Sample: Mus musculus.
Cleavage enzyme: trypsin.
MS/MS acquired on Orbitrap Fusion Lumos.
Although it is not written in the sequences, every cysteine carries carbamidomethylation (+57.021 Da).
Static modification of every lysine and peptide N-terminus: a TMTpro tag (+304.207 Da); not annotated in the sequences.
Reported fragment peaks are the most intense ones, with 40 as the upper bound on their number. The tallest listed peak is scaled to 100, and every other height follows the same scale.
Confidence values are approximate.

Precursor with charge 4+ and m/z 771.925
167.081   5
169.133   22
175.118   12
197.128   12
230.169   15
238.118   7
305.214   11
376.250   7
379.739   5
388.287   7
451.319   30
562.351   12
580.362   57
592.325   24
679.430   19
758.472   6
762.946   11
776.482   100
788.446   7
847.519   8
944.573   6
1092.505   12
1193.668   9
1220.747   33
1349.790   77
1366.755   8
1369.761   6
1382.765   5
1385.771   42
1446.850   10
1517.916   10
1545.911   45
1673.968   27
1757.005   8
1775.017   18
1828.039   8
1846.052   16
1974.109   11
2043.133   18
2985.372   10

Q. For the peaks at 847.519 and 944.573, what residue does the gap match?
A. A difference of 97.054 is observed; it matches proline (P), residue mass 97.053.

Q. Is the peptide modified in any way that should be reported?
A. Yes, this peptide has phosphorylation on S14.

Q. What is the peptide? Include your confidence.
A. ASEPVKEPVQTAQS[Phospho]PAPVEK - 0.99

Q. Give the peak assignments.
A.
- y4, 776.48
- b7, 1349.79
- y2, 580.36
- b9, 1545.91
- b6, 1220.75
- y1, 451.32
- b10, 1673.97
- b3, 592.33
- internal-PV-CO, 169.13
- y3, 679.43
- b14-H3PO4, 2043.13
- b11, 1775.02
- b12, 1846.05
- y2-H2O, 562.35
- internal-PV, 197.13
- cleaved tag, 305.21
- b13, 1974.11
- a9, 1517.92
- b8, 1446.85
- b12-H2O, 1828.04
- y5, 847.52
- b11-H2O, 1757.01
- b5, 788.45
- b1, 376.25
- y4-H2O, 758.47
- y6, 944.57
- y4-H2O^2, 379.74

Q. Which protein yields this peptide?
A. SR-related and CTD-associated factor 8 (Scaf8, Q6DID3), residues 604 to 623.